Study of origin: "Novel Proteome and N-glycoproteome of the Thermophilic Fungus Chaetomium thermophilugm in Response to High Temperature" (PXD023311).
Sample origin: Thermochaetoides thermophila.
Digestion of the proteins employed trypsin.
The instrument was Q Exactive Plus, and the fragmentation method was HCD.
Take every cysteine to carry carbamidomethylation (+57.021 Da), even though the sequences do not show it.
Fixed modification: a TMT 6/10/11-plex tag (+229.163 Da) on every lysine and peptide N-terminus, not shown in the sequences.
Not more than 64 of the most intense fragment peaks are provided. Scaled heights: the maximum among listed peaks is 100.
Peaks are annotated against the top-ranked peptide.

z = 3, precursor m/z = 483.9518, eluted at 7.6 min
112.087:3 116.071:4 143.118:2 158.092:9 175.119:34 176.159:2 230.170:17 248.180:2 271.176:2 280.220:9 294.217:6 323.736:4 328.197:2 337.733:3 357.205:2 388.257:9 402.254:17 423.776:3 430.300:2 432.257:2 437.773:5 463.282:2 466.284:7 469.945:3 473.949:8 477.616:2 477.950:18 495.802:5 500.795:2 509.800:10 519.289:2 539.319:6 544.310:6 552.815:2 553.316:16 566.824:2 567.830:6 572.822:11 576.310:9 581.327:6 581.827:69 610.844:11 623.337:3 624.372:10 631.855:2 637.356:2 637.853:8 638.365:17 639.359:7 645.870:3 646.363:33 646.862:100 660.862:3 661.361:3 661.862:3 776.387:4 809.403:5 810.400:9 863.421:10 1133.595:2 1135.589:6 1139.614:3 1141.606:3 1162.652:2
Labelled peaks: imm R-NH3 (112.087), y1-NH3+ (158.092), y1+ (175.119), whole tag (230.170), y2-NH3+ (271.176), b1++ (294.217), y3-NH3+ (328.197), b2++ (337.733), b3++ (402.254), y4+ (432.257), b4++ (437.773), b5++ (466.284), prec-H2O+++ (477.950), b6-H2O++ (500.795), b6++ (509.800), y5+ (519.289), b7-H2O++ (544.310), b7++ (553.316), b8-H2O++ (572.822), y6+ (576.310), b8++ (581.827), b9++ (638.365), y8+ (776.387), y9+ (863.421), b8+ (1162.652)
Plausible peptides:
* KSEAGSSGIR	almost certain
Modified residues: only the fixed ones
Mass error: -1.2 ppm
Explained intensity: 49%
Backbone bonds with an ion: 9 of 9
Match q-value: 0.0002
From protein: Dynein light chain (CTHT_0058240, G0SCS3)
Precursor neutral mass: 1448.834 Da
Residues the ladder does not order: none